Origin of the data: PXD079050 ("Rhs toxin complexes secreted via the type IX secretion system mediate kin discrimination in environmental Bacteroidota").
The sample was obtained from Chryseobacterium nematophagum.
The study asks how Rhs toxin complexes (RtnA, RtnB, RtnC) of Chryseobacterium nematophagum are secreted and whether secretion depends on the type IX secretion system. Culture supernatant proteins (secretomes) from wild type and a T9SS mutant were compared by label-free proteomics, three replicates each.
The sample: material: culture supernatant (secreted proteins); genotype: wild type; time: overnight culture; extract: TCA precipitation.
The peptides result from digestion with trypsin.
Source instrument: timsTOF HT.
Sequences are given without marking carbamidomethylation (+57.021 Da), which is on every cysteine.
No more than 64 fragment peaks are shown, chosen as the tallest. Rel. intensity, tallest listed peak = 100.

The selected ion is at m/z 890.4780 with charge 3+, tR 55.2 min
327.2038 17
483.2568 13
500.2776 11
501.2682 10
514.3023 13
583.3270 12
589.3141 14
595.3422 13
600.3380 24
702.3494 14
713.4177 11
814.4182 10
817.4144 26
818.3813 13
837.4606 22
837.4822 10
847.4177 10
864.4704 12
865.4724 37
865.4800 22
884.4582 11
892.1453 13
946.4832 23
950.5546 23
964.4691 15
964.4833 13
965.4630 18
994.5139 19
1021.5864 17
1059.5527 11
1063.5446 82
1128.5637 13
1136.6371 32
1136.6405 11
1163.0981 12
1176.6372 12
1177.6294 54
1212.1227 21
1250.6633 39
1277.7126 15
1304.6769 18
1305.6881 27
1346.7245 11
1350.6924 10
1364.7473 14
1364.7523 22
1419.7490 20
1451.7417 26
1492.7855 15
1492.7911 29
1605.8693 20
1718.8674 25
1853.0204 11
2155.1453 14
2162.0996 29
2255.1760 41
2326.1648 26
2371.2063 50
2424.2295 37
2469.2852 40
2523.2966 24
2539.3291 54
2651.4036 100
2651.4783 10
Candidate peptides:
1. KAVNTSTDFVIQLDN[Deamidated]AIKNSYVVK via the M+1 peak, probable
Modified residues: deamidation on N15
Molecular formula: C119H194N30O39
Calculated monoisotopic mass: 2667.4119 Da
Share of listed intensity explained: 35%
Bond coverage: 13 of 23
Neutral mass: 2668.412 Da (M+1 peak)
What each peak is:
- 1063.5446: b10
- 2469.2852: y22
- 1136.6371: y10
- 1492.7911: y13
- 1305.6881: b12 13C
- 817.4144: b8
- 1718.8674: b16
- 2523.2966: y23-NH3
- 950.5546: y8
- 1212.1227: b22++
- 1605.8693: y14
- 1304.6769: b12
- 1021.5864: y9
- 964.4691: b9
- 1364.7473: y12
- 2155.1453: y19
- 595.3422: y5
- 514.3023: b5
- 583.3270: b6-H2O
- 1176.6372: b11
- 1346.7245: y12-H2O
- 884.4582: parent-NH3+++
- 837.4822: y7